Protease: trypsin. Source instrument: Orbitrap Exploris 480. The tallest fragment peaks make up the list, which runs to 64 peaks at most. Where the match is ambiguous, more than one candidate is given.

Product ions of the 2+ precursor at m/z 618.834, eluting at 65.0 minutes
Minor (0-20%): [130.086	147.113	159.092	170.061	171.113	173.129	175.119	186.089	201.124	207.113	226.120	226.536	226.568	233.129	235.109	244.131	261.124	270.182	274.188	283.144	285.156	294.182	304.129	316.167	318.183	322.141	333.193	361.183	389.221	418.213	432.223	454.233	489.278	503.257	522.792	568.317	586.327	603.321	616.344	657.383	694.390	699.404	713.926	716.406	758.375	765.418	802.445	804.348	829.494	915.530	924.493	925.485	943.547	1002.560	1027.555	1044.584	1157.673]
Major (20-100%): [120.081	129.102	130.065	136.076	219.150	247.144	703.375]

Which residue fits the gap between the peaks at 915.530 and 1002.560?
The gap equals 87.030 and corresponds to serine (S), which has a residue mass of 87.032.

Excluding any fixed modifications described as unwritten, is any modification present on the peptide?
No, none.

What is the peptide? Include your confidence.
AYSLVSLNDVR
Conf.: confident
Close rivals: nothing close

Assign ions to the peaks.
  175.119 y1
  274.188 y2
  503.257 y4
  616.344 y5
  703.375 y6
  802.445 y7
  915.530 y8
  1002.560 y9
  235.109 b2
  322.141 b3
  304.129 b3-H2O
  603.321 b6-H2O
  716.406 b7-H2O
  207.113 a2
  136.076 imm(Y)
Another precursor seems to contribute: VSDKIGVITNLLNKADR, charge 3, m/z 619.36; its peaks: y3 361.183, y4 489.278, b7 699.404, y7 829.494, y9 1044.584, y10 1157.673